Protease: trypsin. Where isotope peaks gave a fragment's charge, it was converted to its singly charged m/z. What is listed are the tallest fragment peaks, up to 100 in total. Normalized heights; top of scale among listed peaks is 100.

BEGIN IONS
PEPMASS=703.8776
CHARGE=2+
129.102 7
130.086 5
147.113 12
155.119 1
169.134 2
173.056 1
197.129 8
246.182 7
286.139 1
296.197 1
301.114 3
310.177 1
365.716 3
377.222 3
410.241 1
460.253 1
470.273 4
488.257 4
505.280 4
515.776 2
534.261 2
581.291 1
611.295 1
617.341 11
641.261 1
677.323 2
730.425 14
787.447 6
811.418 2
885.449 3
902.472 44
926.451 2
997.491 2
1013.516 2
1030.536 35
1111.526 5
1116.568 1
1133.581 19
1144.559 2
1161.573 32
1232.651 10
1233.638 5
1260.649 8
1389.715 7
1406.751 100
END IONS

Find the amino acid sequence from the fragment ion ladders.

The precursor at m/z 703.8776, charge 2+, has a neutral mass of 1405.741 Da.

From the C-terminus, the y series, with water plus one proton (19.018) as its origin:
y1 147.113: +128.095 = K
y2 246.182: +99.069 = V
y3 377.222: +131.040 = M
y4 505.280: +128.058 = Q
y6 677.323: +172.043 = possibly D + G
MH+ exceeds the last y ion by 729.42, corresponding to a gap, left open

b series, N-terminal end first, starting from the mass of a proton (1.007):
b 470.273: +469.266 = a gap, left open
b 617.341: +147.068 = F
b 730.425: +113.084 = L/I
b 787.447: +57.022 = G
b 902.472: +115.025 = D
b 1030.536: +128.064 = Q
b 1161.573: +131.037 = M
b 1260.649: +99.076 = V
Remaining mass between the last b ion and MH+ - H2O: 128.09 = K

Partial sequence: {469.266}FLGDQMVK. I and L are not distinguished.

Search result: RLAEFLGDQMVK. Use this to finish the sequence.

RLAE weighs 469.265, for the gap of 469.266.
The whole peptide comes to 1405.739 Da, against 1405.741 measured.

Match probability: 99%
Marked peaks: 129.102 -> y1-H2O, 130.086 -> y1-NH3, 147.113 -> y1, 173.056 -> int(GD), 246.182 -> y2, 286.139 -> int(LGD), 301.114 -> int(GDQ), 365.716 -> b6 2+, 377.222 -> y3, 470.273 -> b4, 488.257 -> y4-NH3, 505.280 -> y4, 581.291 -> b10 2+, 617.341 -> b5, 677.323 -> y6, 730.425 -> b6, 787.447 -> b7, 885.449 -> b8-NH3, 902.472 -> b8, 1030.536 -> b9, 1133.581 -> a10, 1161.573 -> b10, 1232.651 -> a11, 1260.649 -> b11, 1406.751 -> p